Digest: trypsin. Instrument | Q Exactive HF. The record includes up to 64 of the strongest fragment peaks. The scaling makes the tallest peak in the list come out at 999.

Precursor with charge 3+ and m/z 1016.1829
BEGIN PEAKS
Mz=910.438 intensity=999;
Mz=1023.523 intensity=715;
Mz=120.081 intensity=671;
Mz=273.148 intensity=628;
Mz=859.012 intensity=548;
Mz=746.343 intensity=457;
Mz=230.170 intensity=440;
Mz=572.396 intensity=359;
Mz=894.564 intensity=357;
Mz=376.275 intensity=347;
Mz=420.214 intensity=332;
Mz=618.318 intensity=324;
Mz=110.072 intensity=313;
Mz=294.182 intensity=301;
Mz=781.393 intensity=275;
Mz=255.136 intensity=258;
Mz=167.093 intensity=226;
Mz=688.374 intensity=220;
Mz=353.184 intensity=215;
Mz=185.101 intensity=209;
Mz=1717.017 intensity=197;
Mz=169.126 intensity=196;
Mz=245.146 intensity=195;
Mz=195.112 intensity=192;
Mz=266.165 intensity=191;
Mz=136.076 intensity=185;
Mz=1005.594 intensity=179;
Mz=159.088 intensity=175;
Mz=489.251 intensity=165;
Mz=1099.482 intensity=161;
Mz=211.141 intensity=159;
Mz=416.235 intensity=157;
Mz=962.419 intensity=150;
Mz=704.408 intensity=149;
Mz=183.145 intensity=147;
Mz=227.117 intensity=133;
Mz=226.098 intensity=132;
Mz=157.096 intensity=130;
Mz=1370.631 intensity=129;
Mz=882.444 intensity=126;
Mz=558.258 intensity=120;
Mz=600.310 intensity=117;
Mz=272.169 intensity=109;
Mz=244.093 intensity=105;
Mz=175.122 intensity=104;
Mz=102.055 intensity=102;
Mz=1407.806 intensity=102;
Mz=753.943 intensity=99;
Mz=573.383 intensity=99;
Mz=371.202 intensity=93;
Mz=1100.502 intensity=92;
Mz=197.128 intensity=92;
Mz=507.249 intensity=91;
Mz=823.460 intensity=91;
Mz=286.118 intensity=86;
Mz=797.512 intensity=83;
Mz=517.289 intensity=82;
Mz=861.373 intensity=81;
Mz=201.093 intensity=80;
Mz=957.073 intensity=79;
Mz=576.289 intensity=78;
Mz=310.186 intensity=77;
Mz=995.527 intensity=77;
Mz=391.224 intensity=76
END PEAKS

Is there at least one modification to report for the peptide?
Yes, list a TMT 6/10/11-plex tag on the N-terminus and carbamidomethylation on C22.

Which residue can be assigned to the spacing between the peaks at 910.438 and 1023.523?
Peak-to-peak difference 113.085; matches leucine or isoleucine (L/I), residue mass 113.084.

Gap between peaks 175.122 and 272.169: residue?
Measured gap 97.047 versus residue mass 97.053: a match to proline (P).

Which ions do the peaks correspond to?
175.122 y1+ +R, 272.169 y2+ +P, 746.343 y5+ +WC(cam)Q, 861.373 y6+ +D, 962.419 y7+ +T, 1099.482 y8+ +H, 1370.631 y11+ +SAL, 416.235 b2+ +(tmt)-AD, 517.289 b3+ +T, 781.393 b5+ +TY, 910.438 b6+ +E, 1023.523 b7+ +L, 600.310 b4-H2O+, 882.444 a6+, 995.527 a7+, 507.249 int. TYEL, 102.055 Imm-E, 110.072 Imm-H, 136.076 Imm-Y, 230.170 intact tag

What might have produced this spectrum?
(tmt)-ADTTYELPSVSALVSALHTDWC(cam)QPR
Match confidence: 0.99